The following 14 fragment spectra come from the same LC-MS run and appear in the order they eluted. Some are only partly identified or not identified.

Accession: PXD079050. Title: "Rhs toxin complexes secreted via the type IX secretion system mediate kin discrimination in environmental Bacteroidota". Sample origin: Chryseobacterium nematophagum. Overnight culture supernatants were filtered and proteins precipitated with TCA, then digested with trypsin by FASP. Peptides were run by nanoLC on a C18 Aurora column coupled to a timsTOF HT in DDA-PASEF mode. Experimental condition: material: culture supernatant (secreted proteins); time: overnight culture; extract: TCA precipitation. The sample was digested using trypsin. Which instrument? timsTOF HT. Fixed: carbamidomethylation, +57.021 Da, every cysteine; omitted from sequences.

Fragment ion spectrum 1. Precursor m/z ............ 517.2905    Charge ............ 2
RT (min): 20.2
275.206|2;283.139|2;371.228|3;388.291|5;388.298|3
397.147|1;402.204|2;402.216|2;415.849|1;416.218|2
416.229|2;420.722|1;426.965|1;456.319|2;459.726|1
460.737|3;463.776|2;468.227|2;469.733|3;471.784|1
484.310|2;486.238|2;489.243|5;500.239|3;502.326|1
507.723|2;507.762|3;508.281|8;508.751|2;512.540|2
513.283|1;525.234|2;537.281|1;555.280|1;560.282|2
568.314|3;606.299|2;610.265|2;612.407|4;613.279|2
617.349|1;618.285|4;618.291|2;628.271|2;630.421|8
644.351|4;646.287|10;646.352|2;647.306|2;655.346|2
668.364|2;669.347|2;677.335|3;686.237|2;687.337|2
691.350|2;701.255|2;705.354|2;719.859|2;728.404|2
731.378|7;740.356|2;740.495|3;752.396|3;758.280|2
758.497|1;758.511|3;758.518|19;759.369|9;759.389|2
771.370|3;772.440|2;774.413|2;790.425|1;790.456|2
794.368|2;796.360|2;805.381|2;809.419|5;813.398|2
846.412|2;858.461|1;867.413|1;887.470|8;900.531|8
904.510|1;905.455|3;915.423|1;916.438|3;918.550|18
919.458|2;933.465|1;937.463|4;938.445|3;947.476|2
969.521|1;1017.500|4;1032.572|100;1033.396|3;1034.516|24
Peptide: DCKLELKK, secure, 99%
Chemical formula: C44H80N12O14S
Theoretical neutral mass: 1032.5638 Da
Stretches of unproven order: L4-E5
What each peak is: 275.21 (y2), 371.23 (internal KLE), 388.29 (y3), 402.22 (internal CKL), 484.31 (internal KLEL), 508.28 (prec-H2O²⁺), 612.41 (y5-H2O), 618.29 (a5), 628.27 (b5-H2O), 630.42 (y5), 646.29 (b5), 731.38 (a6), 740.50 (y6-H2O), 758.51 (y6), 759.37 (b6), 887.47 (b7), 900.53 (y7-H2O), 918.55 (y7)

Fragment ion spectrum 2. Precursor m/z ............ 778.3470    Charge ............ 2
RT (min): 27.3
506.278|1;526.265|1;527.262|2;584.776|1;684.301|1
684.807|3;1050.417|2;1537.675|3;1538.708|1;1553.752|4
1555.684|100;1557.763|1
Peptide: EIDEGEDEIHVDR, uncertain, 60%; something else, uncertain, 40%
What each peak is: 526.27 (y4), 1555.68 (prec)

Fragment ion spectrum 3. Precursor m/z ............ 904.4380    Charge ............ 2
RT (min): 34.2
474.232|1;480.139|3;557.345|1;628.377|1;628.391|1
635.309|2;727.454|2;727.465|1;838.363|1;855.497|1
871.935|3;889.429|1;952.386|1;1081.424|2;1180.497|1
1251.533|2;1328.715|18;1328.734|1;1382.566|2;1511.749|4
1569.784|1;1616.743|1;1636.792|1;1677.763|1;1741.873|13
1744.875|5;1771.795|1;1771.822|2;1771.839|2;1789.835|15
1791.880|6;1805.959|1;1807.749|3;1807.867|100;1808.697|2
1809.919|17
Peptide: KVVVMAVEDM[Oxidation]NEWNK, probable, 90%
Chemical formula: C78H126N20O25S2
Theoretical neutral mass: 1806.8644 Da
Stretches of unproven order: K1-V4, D9-K15
What each peak is: 557.35 (b5), 628.39 (b6), 727.45 (b7), 952.39 (y7), 1081.42 (y8), 1180.50 (y9), 1251.53 (y10), 1382.57 (y11), 1807.87 (prec)

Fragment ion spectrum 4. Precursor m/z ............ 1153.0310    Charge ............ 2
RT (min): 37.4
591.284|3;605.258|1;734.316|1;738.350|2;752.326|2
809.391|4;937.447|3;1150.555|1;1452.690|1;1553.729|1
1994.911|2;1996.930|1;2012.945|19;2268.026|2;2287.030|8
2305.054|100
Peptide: EYPNTFTSGSANVQAFNNSTR, probable, 90%
Chemical formula: C98H145N29O36
Theoretical neutral mass: 2304.0407 Da
Stretches of unproven order: E1-Y2, P3-T5, S8-A11, N12-V13, N17-R21
What each peak is: 591.28 (y5), 605.26 (b5), 734.32 (b6-H2O), 738.35 (y6), 752.33 (b6), 809.39 (y7), 937.45 (y8), 1150.56 (y10), 1452.69 (y14), 1553.73 (y15), 1994.91 (y19-H2O), 2012.95 (y19), 2305.05 (prec)

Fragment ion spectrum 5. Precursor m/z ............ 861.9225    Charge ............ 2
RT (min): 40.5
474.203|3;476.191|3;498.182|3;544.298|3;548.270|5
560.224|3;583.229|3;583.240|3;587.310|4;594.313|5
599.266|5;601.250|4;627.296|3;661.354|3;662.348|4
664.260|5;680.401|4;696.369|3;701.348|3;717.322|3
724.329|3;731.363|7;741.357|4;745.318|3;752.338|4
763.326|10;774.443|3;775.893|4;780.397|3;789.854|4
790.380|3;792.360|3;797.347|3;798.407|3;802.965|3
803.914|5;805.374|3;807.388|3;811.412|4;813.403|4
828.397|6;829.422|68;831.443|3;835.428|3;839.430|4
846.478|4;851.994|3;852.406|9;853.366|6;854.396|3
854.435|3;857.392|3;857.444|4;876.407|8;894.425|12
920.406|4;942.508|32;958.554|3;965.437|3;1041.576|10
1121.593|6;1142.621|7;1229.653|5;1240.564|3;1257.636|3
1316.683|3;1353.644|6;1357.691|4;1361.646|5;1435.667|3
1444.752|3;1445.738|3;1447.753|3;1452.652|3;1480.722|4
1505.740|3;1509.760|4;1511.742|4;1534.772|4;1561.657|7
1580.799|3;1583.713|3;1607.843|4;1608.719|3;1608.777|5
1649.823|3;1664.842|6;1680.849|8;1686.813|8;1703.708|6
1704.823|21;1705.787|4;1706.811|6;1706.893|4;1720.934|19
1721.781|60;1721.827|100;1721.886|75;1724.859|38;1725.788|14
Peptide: YDAGSSTVLPGSWGPTK, secure, 99%
Chemical formula: C77H115N19O26
Theoretical neutral mass: 1721.8261 Da
Stretches of unproven order: A3-G4, P10-K17
What each peak is: 664.26 (b7-H2O), 763.33 (b8-H2O), 780.40 (y16²⁺), 811.41 (y8-H2O), 829.42 (y8), 876.41 (b9-H2O), 894.43 (b9), 942.51 (y9), 1041.58 (y10), 1142.62 (y11), 1229.65 (y12), 1316.68 (y13), 1444.75 (y15)

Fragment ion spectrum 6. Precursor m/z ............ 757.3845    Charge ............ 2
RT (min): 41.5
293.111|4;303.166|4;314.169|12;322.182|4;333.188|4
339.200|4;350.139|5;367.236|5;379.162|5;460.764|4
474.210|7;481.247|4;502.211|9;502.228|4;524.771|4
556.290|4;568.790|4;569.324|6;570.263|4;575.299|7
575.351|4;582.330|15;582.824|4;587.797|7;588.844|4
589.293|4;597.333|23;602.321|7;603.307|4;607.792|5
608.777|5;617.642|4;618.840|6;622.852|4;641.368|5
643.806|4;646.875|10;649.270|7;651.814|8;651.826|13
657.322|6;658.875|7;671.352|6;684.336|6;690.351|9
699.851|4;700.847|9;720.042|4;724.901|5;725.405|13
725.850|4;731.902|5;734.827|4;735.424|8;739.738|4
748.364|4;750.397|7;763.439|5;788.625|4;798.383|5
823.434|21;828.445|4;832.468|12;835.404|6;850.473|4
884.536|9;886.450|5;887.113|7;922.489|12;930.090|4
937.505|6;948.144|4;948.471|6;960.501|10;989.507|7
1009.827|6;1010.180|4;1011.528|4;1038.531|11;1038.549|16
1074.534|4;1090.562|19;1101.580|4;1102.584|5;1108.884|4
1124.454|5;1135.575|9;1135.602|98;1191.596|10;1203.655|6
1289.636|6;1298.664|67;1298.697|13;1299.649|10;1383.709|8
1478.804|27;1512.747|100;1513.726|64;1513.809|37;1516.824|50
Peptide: SQYPTSSFIENIK, secure, 99%
Chemical formula: C68H104N16O23
Theoretical neutral mass: 1512.7460 Da
Stretches of unproven order: S1-Q2, F8-K13
What each peak is: 379.16 (b3), 763.44 (y6), 850.47 (y7), 937.51 (y8), 1038.55 (y9), 1135.60 (y10), 1298.66 (y11)

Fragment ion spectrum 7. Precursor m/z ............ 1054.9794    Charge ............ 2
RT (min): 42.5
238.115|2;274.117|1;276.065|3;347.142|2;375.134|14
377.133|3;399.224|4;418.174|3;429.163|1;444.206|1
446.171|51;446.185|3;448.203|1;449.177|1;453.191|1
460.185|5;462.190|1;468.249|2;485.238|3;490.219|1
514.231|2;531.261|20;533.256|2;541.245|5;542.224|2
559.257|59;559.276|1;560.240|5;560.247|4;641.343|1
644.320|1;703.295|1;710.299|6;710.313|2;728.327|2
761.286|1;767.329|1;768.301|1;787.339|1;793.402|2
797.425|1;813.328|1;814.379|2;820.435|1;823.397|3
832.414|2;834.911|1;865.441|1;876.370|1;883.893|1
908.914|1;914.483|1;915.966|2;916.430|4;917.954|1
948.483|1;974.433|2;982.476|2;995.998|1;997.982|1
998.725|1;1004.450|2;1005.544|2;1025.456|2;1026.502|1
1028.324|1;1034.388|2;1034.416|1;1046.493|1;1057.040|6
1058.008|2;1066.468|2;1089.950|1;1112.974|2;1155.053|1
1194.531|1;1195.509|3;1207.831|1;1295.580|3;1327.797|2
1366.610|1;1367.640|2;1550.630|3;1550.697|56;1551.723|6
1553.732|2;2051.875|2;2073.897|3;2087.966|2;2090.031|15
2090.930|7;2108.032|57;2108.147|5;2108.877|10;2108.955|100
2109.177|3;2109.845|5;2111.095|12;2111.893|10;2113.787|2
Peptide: CDVAIPSATQNELDFDDAK, secure, 99%
Chemical formula: C88H137N23O35S
Theoretical neutral mass: 2107.9368 Da
Stretches of unproven order: C1-D2, P6-S7, N11-L13, D14-F15, D16-K19
What each peak is: 276.07 (b2), 347.14 (a3), 375.13 (b3), 399.22 (internal DVAI), 418.17 (a4), 446.17 (b4), 448.20 (y4), 485.24 (internal QNEL), 531.26 (a5), 541.25 (b5-H2O), 559.26 (b5), 710.30 (y6), 767.33 (y14-NH3²⁺), 814.38 (b8), 1066.47 (y9), 1194.53 (y10), 1295.58 (y11), 1366.61 (y12), 1550.70 (y14), 2108.96 (prec)

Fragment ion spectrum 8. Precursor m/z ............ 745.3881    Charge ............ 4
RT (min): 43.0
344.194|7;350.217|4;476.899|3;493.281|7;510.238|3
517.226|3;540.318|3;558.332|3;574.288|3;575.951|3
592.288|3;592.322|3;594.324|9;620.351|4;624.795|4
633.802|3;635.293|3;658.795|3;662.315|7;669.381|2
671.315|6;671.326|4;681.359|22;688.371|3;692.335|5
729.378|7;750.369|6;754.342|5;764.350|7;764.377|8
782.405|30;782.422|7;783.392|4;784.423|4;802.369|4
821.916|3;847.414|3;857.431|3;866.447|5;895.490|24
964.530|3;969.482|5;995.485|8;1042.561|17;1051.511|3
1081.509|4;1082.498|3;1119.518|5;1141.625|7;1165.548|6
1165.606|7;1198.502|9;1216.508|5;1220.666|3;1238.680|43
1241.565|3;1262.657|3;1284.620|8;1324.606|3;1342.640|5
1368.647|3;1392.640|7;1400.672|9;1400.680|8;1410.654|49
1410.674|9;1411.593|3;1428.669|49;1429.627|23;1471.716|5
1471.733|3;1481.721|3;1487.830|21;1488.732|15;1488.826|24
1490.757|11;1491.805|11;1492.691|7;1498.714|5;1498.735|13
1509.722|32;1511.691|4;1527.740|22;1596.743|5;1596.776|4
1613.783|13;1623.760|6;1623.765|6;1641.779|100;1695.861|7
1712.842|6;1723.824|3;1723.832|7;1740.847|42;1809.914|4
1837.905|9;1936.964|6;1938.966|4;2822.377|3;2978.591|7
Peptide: VIHGGQHHESTTGSVNVPVFLTSTFAQK, secure, 99%
Chemical formula: C132H204N38O41
Theoretical neutral mass: 2977.5046 Da
Stretches of unproven order: V1-H3, G4-Q6, F25-K28
What each peak is: 350.22 (b3), 476.90 (b14³⁺), 493.28 (y4), 558.33 (internal PVFLT), 592.29 (b11²⁺), 592.32 (b6), 594.32 (y5), 633.80 (b12-H2O²⁺), 662.32 (b13-H2O²⁺), 669.38 (y12²⁺), 671.32 (b13²⁺), 681.36 (y6), 729.38 (b7), 764.38 (b15²⁺), 782.41 (y7), 866.45 (b8), 895.49 (y8), 995.49 (b9), 1042.56 (y9), 1082.50 (b10), 1141.63 (y10), 1165.55 (b11-H2O), 1220.67 (y11-H2O), 1238.68 (y11), 1284.62 (b12), 1324.61 (b13-NH3), 1400.67 (a14), 1410.65 (b14-H2O), 1428.67 (b14), 1509.72 (b15-H2O), 1527.74 (b15), 1613.78 (a16), 1623.76 (b16-H2O), 1641.78 (b16), 1712.84 (a17), 1723.82 (b17-NH3), 1740.85 (b17), 1809.91 (a18), 1837.91 (b18), 1936.96 (b19)

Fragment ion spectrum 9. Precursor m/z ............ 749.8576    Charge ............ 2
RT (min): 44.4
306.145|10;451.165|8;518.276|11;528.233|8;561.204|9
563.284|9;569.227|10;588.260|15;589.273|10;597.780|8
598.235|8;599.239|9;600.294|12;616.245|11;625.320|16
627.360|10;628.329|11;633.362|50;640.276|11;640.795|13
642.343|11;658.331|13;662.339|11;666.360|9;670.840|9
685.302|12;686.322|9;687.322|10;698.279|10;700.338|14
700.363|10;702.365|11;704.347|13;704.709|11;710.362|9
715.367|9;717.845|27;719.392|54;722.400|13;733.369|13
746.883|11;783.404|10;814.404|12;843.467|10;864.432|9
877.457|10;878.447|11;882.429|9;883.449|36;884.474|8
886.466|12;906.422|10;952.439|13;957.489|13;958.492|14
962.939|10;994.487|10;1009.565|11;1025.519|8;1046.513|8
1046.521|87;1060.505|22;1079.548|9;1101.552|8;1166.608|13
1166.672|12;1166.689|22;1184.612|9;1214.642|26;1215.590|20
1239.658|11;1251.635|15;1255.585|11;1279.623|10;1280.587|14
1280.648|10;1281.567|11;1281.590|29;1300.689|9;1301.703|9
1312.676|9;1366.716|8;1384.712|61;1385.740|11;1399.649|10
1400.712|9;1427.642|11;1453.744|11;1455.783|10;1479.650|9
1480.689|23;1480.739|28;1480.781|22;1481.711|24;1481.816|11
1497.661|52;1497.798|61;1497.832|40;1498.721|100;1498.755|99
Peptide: AFSM[Oxidation]YYSPIFEK, probable, 90%
Chemical formula: C72H99N13O20S
Theoretical neutral mass: 1497.6850 Da
Stretches of unproven order: Y6-S7, P8-K12
What each peak is: 306.15 (b3), 598.24 (b5-H2O), 616.25 (b5), 633.36 (y5), 640.80 (y10²⁺), 883.45 (y7), 1046.52 (y8), 1280.59 (y10), 1427.64 (y11)

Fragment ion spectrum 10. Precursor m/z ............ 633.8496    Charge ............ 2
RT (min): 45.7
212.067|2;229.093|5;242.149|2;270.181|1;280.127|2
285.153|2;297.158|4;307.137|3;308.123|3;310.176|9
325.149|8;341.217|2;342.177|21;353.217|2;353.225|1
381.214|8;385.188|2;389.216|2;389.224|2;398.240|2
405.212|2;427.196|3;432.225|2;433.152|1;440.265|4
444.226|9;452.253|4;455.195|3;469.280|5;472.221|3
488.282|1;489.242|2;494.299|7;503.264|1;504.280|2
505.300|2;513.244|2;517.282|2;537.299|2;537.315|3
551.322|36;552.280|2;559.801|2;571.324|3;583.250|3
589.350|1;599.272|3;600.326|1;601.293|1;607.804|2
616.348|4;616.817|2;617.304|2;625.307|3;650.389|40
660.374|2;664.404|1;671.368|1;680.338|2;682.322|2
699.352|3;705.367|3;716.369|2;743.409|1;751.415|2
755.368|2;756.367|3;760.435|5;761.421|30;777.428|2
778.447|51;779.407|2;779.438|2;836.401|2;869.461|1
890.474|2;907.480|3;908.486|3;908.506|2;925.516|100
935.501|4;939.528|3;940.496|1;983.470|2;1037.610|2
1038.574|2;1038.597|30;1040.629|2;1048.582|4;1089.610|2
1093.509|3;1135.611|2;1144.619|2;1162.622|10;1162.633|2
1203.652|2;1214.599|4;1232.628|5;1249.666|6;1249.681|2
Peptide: NNLFQVGLAYK, secure, 99%
Chemical formula: C59H91N15O16
Theoretical neutral mass: 1265.6768 Da
Stretches of unproven order: Y10-K11
What each peak is: 212.07 (b2-NH3), 229.09 (b2), 242.15 (internal GLA), 270.18 (internal VGL), 310.18 (y2), 325.15 (b3-NH3), 341.22 (internal VGLA), 342.18 (b3), 381.21 (y3), 389.22 (internal LFQ), 398.24 (internal QVGL), 405.21 (internal GLAY), 432.23 (internal FQVG), 472.22 (b4-NH3), 489.24 (b4), 494.30 (y4), 503.26 (internal NLFQ), 551.32 (y5), 617.30 (b5), 650.39 (y6), 699.35 (b6-NH3), 716.37 (b6), 756.37 (b7-NH3), 761.42 (y7-NH3), 778.45 (y7), 869.46 (b8-NH3), 908.49 (y8-NH3), 925.52 (y8), 940.50 (b9-NH3), 1038.60 (y9), 1135.61 (y10-NH3)

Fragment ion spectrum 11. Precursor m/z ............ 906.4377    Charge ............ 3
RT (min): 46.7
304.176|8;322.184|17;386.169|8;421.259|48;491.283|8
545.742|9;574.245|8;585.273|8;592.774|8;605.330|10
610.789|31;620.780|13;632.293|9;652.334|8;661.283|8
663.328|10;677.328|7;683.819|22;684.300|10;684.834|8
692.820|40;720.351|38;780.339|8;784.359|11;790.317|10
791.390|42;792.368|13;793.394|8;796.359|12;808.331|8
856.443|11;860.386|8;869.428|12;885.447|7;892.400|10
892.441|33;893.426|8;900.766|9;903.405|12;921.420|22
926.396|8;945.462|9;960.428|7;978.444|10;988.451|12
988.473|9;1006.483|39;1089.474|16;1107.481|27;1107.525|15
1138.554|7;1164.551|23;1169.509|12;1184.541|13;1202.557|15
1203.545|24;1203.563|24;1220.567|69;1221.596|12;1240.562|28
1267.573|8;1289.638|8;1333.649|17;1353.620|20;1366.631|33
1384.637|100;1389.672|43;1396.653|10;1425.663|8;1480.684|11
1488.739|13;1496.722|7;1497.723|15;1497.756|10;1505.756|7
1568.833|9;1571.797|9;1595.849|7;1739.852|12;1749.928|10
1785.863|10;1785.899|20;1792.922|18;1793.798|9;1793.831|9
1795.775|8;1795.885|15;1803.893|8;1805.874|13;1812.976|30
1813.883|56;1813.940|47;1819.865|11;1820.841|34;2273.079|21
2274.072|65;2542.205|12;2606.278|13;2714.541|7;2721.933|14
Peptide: SASGTSTSELGELIYGGTNTADNSGSIK, secure, 99%
Chemical formula: C111H181N31O48
Theoretical neutral mass: 2716.2675 Da
Stretches of unproven order: S1-E9, S24-K28
What each peak is: 386.17 (b5-H2O), 491.28 (y5), 574.25 (b7-H2O), 605.33 (y6), 661.28 (b8-H2O), 683.82 (y14-H2O²⁺), 684.30 (y14-NH3²⁺), 692.82 (y14²⁺), 720.35 (y7), 780.34 (a9), 790.32 (b9-H2O), 791.39 (y8), 808.33 (b9), 892.44 (y9), 893.43 (a10), 900.77 (prec-NH3³⁺), 903.41 (b10-H2O), 921.42 (b10), 960.43 (b11-H2O), 978.44 (b11), 988.47 (y10-H2O), 1006.48 (y10), 1089.47 (b12-H2O), 1107.48 (b12), 1107.53 (y11), 1164.55 (y12), 1202.56 (b13-H2O), 1203.56 (y13-H2O), 1220.57 (b13), 1333.65 (b14), 1366.63 (y14-H2O), 1384.64 (y14), 1480.68 (y15-NH3), 1496.72 (b15), 1497.72 (y15), 1739.85 (y17), 2542.21 (y26-NH3)

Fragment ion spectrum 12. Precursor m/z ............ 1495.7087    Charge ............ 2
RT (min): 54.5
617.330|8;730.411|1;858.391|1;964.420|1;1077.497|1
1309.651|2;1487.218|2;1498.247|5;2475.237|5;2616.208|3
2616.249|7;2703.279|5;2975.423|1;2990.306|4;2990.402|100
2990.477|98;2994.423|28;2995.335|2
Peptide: TWSPGSGAGYIGFNDQNPTFYLPSASAGK, uncertain, 60%; something else, uncertain, 40%
What each peak is: 617.33 (y7), 730.41 (y8), 964.42 (b10), 1077.50 (b11), 2616.25 (y26), 2703.28 (y27), 2990.40 (prec)

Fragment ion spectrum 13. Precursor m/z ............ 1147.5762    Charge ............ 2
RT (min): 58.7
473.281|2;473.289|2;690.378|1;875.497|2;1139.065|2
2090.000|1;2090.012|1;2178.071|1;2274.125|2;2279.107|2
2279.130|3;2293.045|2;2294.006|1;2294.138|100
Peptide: FGRPTVPVFMPEDMPFEIGK, uncertain, 60%; something else, uncertain, 40%
What each peak is: 690.38 (y6), 1139.07 (prec-NH3²⁺), 2090.01 (y18), 2294.14 (prec)

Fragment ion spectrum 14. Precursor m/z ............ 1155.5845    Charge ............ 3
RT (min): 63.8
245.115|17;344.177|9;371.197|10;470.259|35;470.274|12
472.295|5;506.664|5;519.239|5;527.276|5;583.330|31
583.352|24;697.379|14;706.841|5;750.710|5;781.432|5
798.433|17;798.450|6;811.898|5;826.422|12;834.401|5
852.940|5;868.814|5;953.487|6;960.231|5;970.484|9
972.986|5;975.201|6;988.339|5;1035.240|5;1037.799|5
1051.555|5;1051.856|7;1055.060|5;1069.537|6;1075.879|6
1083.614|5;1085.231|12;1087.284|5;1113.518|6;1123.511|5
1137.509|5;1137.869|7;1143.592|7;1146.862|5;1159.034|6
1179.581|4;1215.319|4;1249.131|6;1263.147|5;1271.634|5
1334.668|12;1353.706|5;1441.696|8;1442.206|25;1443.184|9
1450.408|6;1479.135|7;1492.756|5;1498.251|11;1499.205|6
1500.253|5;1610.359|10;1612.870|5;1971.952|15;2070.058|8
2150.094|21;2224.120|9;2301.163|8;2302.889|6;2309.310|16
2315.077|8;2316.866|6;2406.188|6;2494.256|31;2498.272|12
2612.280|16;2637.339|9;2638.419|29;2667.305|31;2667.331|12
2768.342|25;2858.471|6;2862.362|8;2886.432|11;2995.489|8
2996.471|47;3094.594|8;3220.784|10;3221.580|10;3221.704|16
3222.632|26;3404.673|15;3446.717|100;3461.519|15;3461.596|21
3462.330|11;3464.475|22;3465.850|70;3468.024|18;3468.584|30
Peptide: IEAGVINTGDPVDIVGMGDEKLTSTITGVEMFR, probable, 90%
Chemical formula: C149H246N38O52S2
Theoretical neutral mass: 3463.7215 Da
Stretches of unproven order: I1-E2, A3-G4, G9-D10, P11-V15, G16-L22, T23-S24, T25-R33
What each peak is: 371.20 (b4), 470.26 (b5), 527.28 (y9²⁺), 583.35 (b6), 697.38 (b7), 798.43 (b8), 970.48 (b10), 1441.70 (y27²⁺), 1442.21 (y27²⁺ isotope), 1498.25 (y28²⁺), 1971.95 (y18), 2224.12 (b22), 2667.31 (y25), 2768.34 (y26), 2995.49 (y28), 3094.59 (y29), 3222.63 (y31)